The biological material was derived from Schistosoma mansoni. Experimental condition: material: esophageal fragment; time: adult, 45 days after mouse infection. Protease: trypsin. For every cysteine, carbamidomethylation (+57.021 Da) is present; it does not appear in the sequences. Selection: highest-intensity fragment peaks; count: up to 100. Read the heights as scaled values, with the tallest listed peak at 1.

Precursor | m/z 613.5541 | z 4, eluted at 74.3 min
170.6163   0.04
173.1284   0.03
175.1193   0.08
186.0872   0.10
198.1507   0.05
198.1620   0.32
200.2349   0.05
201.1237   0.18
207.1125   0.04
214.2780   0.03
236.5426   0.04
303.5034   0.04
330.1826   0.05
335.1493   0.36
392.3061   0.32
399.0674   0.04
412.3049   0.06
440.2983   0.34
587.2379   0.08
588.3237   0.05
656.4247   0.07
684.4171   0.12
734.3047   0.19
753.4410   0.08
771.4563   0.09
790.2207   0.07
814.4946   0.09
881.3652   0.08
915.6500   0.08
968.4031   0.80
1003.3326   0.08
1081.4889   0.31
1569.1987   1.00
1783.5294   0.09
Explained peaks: {"y1": 175.1193, "y2": 335.1493, "y4": 587.2379, "y5": 734.3047, "y6": 881.3652, "y7": 968.4031, "y8": 1081.4889, "b4": 440.2983, "b6": 684.4171, "b7": 771.4563, "b7-H2O": 753.4410, "a4": 412.3049, "a6": 656.4247, "int. IS-CO": 173.1284, "int. AN": 186.0872, "int. IS": 201.1237}
Best hit: IRGLPFSANADDIISFFHDCR [firm, 99%]
Modifications: only the fixed ones
Explained intensity: 54%
Backbone bonds with an ion: 10 of 20
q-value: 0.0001
Source protein: Putative heterogeneous nuclear ribonucleoprotein (Hnrnp) (A0A3Q0KU69)
Species: Schistosoma mansoni
Measured neutral mass: 2450.187 Da